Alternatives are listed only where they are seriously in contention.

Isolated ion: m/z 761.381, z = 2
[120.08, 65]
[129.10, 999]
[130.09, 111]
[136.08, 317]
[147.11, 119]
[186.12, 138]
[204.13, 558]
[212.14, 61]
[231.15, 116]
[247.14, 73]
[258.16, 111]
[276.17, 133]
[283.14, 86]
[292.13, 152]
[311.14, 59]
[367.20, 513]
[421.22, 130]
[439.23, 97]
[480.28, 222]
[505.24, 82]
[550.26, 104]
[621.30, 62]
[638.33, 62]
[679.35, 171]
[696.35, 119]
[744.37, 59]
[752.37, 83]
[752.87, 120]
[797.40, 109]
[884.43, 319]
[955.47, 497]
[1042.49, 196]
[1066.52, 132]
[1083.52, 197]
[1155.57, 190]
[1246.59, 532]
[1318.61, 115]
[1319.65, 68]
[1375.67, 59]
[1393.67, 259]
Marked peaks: y1 +K at 147.11, y2 +G at 204.13, y3 +Y at 367.20, y4 +L at 480.28, y6 +SE at 696.35, y7 +T at 797.40, y8 +S at 884.43, y9 +A at 955.47, y10 +Q at 1083.52, y11 +Y at 1246.59, y12 +F at 1393.67, b2 +KF at 276.17, b3 +Y at 439.23, b5 +QA at 638.33, b9 at 1042.49, b10 +L at 1155.57, b11 +Y at 1318.61, y1-H2O at 129.10, y1-NH3 at 130.09, y2-H2O at 186.12, y10-NH3 at 1066.52, b2-H2O at 258.16, b3-H2O at 421.22, b4-NH3 at 550.26, b5-NH3 at 621.30, parent-H2O 2+ at 752.37, parent-NH3 2+ at 752.87, FY-CO internal at 283.14, YQ internal at 292.13, FY internal at 311.14, imm. F at 120.08, imm. Y at 136.08
Matches:
1) KFYQASTSELYGK [99%]
Formula: C70H104N16O22 | Calculated mass: 1520.7511 Da | Share of listed intensity explained: 91% | Protein: GDP-mannose 4,6 dehydratase (GMDS, O60547) | Location: 149-161 | Species: Homo sapiens | Measured neutral mass: 1520.747 Da | Order not shown by the fragments: S8-E9

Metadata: In terms of species, the sample is from Homo sapiens. Fragmented by HCD.